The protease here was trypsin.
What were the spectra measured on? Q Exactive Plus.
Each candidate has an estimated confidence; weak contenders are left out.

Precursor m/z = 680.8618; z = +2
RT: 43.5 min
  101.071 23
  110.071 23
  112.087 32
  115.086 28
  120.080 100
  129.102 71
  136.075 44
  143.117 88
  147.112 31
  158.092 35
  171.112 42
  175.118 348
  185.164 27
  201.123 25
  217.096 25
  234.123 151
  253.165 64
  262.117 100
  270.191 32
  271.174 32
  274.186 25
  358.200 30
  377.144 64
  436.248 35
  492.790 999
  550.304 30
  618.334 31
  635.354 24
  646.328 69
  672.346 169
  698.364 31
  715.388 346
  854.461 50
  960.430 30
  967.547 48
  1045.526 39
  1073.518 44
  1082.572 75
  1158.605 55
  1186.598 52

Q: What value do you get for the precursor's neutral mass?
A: Mass (neutral) 1359.709 Da, computed as (m/z − 1.00728) × 2.

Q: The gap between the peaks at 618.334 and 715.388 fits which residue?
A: Peak-to-peak difference 97.054; matches proline (P), residue mass 97.053.

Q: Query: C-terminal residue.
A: R, that is, arginine.

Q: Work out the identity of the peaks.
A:
175.118	y(1)
618.334	y(5)
715.388	y(6)
358.200	y(6)^2
436.248	y(7)^2
492.790	y(8)^2
550.304	y(9)^2
262.117	b(2)
377.144	b(3)
646.328	b(5)
960.430	b(8)
1073.518	b(9)
1186.598	b(10)
158.092	y(1)-NH3
270.191	y(2)-H2O
271.174	y(2)-NH3
698.364	y(6)-NH3
854.461	y(7)-NH3
967.547	y(8)-NH3
1082.572	y(9)-NH3
234.123	a(2)
1045.526	a(9)
1158.605	a(10)
672.346	parent-NH3^2
112.087	R-NH3 immonium
120.080	F immonium

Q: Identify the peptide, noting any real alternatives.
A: NFDLRPGC(cam)IIR
Estimated confidence: almost certain, 99%